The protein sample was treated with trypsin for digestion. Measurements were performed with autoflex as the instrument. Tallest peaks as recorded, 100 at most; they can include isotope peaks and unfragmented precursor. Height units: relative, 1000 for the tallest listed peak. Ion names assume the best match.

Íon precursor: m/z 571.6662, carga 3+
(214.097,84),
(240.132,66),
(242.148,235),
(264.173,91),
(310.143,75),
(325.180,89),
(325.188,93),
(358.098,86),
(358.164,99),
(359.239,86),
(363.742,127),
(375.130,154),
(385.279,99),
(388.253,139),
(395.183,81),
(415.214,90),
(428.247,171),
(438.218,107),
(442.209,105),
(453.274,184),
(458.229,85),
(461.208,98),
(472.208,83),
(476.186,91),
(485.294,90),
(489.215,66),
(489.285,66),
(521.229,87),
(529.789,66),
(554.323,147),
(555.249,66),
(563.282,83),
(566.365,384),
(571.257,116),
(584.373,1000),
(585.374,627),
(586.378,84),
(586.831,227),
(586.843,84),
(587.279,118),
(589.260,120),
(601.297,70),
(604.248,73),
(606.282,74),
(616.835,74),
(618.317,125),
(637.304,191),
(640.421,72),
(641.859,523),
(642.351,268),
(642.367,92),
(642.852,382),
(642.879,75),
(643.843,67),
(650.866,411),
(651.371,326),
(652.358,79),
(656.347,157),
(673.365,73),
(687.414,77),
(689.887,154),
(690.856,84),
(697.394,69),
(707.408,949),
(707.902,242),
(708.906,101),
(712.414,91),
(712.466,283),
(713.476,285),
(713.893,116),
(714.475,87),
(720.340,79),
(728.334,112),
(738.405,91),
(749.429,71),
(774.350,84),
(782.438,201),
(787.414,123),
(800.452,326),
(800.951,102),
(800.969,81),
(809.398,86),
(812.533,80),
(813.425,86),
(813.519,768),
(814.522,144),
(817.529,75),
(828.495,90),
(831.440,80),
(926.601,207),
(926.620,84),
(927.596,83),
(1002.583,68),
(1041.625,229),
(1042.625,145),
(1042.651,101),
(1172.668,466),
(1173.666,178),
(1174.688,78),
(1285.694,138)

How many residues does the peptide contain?
Residues: 15.

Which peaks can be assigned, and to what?
325.19 = PVQ internal | 375.13 = QMD internal | 388.25 = y3 | 428.25 = SVLQ internal | 461.21 = MDIT internal | 584.37 = y5 | 585.37 = y5 isotope | 586.38 = y5 2nd isotope | 586.84 = y10^2+ | 641.86 = y11-H2O^2+ | 642.35 = y11-NH3^2+ | 642.85 = y11-NH3^2+ isotope | 650.87 = y11^2+ | 651.37 = y11^2+ isotope | 707.41 = y12^2+ | 712.47 = y6 | 787.41 = b7 | 800.45 = y14^2+ | 800.95 = y14^2+ isotope | 813.52 = y7 | 814.52 = y7 isotope | 926.60 = y8 | 927.60 = y8 isotope | 1041.63 = y9 | 1042.63 = y9 isotope | 1172.67 = y10 | 1173.67 = y10 isotope

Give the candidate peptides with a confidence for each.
{"LSVLQMDITKPVQIK": "almost certain"}

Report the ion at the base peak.
The peak at m/z 584.373 comes from y5, that is, the last 5 residues (PVQIK), charge 1+.